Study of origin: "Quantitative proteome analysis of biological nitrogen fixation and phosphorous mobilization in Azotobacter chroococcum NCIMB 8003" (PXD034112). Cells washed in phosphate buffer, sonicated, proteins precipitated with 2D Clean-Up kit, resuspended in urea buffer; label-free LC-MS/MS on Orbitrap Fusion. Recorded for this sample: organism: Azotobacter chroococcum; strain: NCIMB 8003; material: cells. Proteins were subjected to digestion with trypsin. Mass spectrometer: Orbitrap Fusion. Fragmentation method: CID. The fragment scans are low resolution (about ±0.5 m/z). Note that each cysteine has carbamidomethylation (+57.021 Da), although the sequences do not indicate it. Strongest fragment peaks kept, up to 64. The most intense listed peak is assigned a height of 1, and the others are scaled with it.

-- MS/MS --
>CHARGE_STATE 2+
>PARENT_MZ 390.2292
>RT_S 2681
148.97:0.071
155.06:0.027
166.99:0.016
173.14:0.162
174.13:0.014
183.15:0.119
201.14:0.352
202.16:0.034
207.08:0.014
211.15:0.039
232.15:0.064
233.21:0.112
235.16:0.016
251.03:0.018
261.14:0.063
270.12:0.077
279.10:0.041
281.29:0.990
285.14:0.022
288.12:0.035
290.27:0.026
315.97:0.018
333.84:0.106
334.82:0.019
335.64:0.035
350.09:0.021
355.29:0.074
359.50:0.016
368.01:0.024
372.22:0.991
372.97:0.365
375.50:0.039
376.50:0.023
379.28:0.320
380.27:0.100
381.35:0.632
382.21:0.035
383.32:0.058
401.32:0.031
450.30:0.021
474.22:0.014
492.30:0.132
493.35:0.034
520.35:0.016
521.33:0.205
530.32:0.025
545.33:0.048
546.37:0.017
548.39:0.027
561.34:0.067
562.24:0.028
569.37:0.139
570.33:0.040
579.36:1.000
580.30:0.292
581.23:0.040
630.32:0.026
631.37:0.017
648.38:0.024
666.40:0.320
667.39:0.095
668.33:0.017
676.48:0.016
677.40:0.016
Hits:
1. ISSLFGR 0.99
Monoisotopic mass: 778.4337 Da
Bond coverage: 5 of 6
Precursor neutral mass: 778.444 Da
Order taken from the database: G6-R7
Assignments:
173.14: a2
183.15: b2-18
201.14: b2
232.15: y2
270.12: b3-18
288.12: b3
333.84: y6(2+)
379.28: y3
380.27: y3 iso1
381.35: prec-18(2+)
383.32: b4-18
401.32: b4
492.30: y4
493.35: y4 iso1
530.32: b5-18
548.39: b5
561.34: y5-18
579.36: y5
580.30: y5 iso1
648.38: y6-18
666.40: y6
667.39: y6 iso1